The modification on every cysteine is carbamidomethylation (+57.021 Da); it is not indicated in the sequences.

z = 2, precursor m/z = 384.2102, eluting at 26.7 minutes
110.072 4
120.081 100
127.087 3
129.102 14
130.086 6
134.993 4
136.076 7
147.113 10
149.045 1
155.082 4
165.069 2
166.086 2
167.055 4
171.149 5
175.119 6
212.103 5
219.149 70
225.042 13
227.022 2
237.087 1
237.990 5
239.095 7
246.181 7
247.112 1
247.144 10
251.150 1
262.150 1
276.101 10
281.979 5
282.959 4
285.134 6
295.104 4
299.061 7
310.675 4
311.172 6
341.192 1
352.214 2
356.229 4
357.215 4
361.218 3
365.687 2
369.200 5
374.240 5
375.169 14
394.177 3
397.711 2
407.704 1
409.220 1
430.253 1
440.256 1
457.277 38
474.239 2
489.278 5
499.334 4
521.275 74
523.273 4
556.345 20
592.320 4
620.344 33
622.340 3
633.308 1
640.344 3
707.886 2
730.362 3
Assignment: FVM(ox)QVK
Confidence: secure
Modified residues: oxidation on M3
Calculated mass: 766.4047 Da
Precursor mass error: +1.4 ppm
Explained intensity: 74%
Order not shown by the fragments: none
Assignments: y1 at 147.113; y2 at 246.181; y3 at 374.240; y4 at 521.275; y5 at 620.344; y5++ at 310.675; b2 at 247.144; b3 at 394.177; y1-H2O at 129.102; y1-NH3 at 130.086; y3-H2O at 356.229; y3-NH3 at 357.215; y4-CH4SO at 457.277; y5-CH4SO at 556.345; a2 at 219.149; precursor-CH4SO++ at 352.214; internal VM(ox) at 247.112; internal M(ox)Q at 276.101; internal VM(ox)Q at 375.169; internal VM(ox)QV at 474.239; Imm-F at 120.081

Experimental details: The sample was prepared from Homo sapiens. Fragmentation used: HCD.